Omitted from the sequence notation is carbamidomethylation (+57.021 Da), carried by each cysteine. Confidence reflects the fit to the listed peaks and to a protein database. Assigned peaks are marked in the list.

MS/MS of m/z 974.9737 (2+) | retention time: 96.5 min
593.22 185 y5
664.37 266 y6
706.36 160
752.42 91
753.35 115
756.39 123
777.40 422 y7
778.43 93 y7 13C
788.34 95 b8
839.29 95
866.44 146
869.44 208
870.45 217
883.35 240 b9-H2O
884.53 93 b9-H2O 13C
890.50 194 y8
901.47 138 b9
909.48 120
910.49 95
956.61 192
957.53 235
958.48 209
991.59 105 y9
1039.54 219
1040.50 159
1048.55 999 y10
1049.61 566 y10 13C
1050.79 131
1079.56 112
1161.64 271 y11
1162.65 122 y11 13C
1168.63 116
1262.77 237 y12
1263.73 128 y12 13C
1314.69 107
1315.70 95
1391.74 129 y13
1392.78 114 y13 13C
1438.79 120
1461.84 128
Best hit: ISANGDETIGTIIADAMEK
How sure: near certain, 99%
Close rivals: none
Calculated mass: 1947.9459 Da; Error: -6.7 ppm; Explained intensity: 58%; Bond coverage: 9 of 18; Precursor neutral mass: 1947.933 Da

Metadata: Sample from Myxococcus xanthus DK 1622. Experimental condition: strain: DK1622; material: colony cells from interaction zone; medium: CTT agar (1.5%); pairing: wild type with wild type (non-boundary); genotype: wild type. Enzyme used for proteolysis: trypsin. MS instrument: LTQ Orbitrap Velos | fragmentation: CID. Low-resolution MS/MS; allow 0.5 m/z on fragment masses.